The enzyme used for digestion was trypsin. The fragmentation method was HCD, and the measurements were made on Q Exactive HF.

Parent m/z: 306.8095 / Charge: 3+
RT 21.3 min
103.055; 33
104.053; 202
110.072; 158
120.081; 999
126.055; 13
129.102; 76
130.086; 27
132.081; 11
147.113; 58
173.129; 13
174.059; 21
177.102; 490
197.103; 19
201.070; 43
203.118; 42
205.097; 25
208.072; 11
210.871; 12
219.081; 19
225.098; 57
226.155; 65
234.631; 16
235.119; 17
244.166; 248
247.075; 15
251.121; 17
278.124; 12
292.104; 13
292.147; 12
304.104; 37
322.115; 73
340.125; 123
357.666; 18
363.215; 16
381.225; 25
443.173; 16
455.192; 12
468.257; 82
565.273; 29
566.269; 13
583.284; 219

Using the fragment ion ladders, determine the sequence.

For precursor m/z 306.8095 and charge 3+: neutral mass 917.407 Da.

With water plus a proton (19.018) as the starting point, the y ladder from the C-terminus reads:
y1 147.113: +128.095 = K
y2 244.166: +97.053 = P
y3 381.225: +137.059 = H
y4 468.257: +87.032 = S
y5 583.284: +115.027 = D
Taking the last y ion from MH+ leaves 335.13 = a stretch of undetermined residues

The steps fix [gap 335.13]DSHPK, where a mass stands for residues that they leave open.

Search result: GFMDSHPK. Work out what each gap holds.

GFM accounts for the 335.13 gap (calc. 335.130).
Peptide mass: 917.407 Da (calculated).

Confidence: almost certain
Fragment annotation:
y1+: 147.113
y2+: 244.166
y3+: 381.225
y4+: 468.257
y4++: 234.631
y5+: 583.284
y5++: 292.147
y6++: 357.666
b2+: 205.097
y1-H2O+: 129.102
y1-NH3+: 130.086
y2-H2O+: 226.155
y3-H2O+: 363.215
y5-H2O+: 565.273
a2+: 177.102
internal-SH-CO: 197.103
internal-MD-CO: 219.081
internal-SH: 225.098
internal-HP: 235.119
internal-MD: 247.075
internal-DSH-H2O: 322.115
internal-DSH: 340.125
imm(M): 104.053
imm(H): 110.072
imm(F): 120.081